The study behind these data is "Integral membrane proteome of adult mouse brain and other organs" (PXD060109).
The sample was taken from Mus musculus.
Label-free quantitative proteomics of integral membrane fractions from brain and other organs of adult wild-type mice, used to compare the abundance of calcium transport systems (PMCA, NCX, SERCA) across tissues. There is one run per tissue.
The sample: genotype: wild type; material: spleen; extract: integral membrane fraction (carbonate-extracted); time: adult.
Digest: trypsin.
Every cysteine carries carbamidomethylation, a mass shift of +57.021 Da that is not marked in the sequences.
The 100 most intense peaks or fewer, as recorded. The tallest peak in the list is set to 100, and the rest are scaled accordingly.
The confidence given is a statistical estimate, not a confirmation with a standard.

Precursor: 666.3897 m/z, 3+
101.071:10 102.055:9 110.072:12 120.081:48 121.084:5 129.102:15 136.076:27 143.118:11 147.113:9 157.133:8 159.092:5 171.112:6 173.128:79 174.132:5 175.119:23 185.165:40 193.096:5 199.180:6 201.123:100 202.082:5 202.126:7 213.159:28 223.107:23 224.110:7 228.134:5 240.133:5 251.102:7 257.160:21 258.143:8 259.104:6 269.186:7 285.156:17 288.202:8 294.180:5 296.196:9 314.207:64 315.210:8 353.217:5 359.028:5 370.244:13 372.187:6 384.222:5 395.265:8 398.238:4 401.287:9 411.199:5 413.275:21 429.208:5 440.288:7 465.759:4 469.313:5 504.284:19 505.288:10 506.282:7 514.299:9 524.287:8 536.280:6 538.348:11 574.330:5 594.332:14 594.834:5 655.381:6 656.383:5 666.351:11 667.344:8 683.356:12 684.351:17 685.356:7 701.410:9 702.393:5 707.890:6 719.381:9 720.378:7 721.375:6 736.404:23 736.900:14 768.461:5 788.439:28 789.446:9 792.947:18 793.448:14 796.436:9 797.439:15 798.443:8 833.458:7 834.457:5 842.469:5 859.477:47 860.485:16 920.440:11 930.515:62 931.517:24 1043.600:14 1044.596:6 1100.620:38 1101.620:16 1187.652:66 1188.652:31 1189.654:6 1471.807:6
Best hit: TVIVLGGGISGLAASYHLIR
Estimated confidence: very strong
Modifications: none
Elemental formula: C91H153N25O25
Theoretical neutral mass: 1996.1469 Da
Precursor error: +0.2 ppm
Bond coverage: 16 of 19
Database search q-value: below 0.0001
From protein: Protoporphyrinogen oxidase (Ppox, P51175)
Position in protein: 4-23
Precursor neutral mass: 1996.147 Da
Explained peaks:
  110.072 immonium H
  136.076 immonium Y
  143.118 internal LG-CO
  171.112 internal LG
  173.128 a(2)
  174.132 a(2)+i
  175.119 y(1)
  185.165 internal VI-CO
  201.123 b(2)
  202.126 b(2)+i
  213.159 internal VI
  223.107 internal SY-CO
  224.110 internal SY-CO+i
  228.134 internal LGG
  240.133 internal GIS-H2O
  251.102 internal SY
  258.143 internal GIS
  285.156 internal LGGG
  288.202 y(2)
  296.196 b(3)-H2O
  314.207 b(3)
  315.210 b(3)+i
  395.265 b(4)-H2O
  401.287 y(3)
  413.275 b(4)
  465.759 y(8)²⁺
  538.348 y(4)
  594.332 y(11)²⁺
  594.834 y(11)²⁺+i
  701.410 y(5)
  707.890 y(14)²⁺
  736.404 y(15)²⁺
  736.900 y(15)²⁺+i
  788.439 y(6)
  789.446 y(6)+i
  792.947 y(16)²⁺
  793.448 y(16)²⁺+i
  859.477 y(7)
  860.485 y(7)+i
  930.515 y(8)
  931.517 y(8)+i
  1043.600 y(9)
  1044.596 y(9)+i
  1100.620 y(10)
  1101.620 y(10)+i
  1187.652 y(11)
  1188.652 y(11)+i
  1189.654 y(11)+2i
  1471.807 y(15)